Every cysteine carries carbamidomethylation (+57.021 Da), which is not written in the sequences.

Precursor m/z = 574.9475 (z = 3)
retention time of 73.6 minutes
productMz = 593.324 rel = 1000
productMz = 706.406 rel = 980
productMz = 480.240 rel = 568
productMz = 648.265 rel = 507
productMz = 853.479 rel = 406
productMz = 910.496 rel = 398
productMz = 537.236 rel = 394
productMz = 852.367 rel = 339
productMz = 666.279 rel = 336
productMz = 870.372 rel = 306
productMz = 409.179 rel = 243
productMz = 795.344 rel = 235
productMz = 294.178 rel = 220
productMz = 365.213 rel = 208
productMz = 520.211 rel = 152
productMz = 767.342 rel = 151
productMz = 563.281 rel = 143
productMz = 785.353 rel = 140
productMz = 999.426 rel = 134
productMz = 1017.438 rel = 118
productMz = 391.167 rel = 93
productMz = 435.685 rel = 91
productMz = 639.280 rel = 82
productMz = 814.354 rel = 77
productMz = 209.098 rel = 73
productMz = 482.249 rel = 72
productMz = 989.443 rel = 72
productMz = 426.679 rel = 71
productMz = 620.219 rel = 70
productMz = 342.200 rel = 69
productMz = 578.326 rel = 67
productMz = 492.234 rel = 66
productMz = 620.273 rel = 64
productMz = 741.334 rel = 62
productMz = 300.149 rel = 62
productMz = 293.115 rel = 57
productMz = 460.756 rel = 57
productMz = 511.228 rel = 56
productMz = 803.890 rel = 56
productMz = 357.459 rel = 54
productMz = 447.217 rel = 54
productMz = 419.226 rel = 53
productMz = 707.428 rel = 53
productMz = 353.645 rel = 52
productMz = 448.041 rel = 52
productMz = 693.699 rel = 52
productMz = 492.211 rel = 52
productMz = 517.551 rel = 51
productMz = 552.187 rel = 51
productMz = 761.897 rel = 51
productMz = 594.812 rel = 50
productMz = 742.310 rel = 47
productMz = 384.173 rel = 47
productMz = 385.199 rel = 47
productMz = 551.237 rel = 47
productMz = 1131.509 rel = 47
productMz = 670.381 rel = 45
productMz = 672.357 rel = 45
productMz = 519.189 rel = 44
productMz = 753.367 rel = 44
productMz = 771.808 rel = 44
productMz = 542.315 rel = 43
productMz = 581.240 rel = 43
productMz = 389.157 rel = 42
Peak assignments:
294.178,y2
365.213,y3
480.240,y4
593.324,y5
706.406,y6
853.479,y7
910.496,y8
761.897,y13++
409.179,b4
666.279,b6
870.372,b8
435.685,b8++
1017.438,b9
753.367,y13-NH3++
391.167,b4-H2O
520.211,b5-H2O
648.265,b6-H2O
795.344,b7-H2O
852.367,b8-H2O
426.679,b8-H2O++
999.426,b9-H2O
989.443,a9
342.200,internal LLD
447.217,internal LDAF
Suggested sequence: EAAHEQFGFLLDAFK, probability 99%
PTMs: none | Molecular formula: C81H115N19O23 | Calculated monoisotopic mass: 1721.8413 Da | Precursor mass error: -12.0 ppm | Intensity explained: 70% | Bond coverage: 10 of 14 | Observed mass: 1721.821 Da | Stretches of unproven order: E1-A2, A3-H4, E5-Q6, F14-K15

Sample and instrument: Digest: trypsin.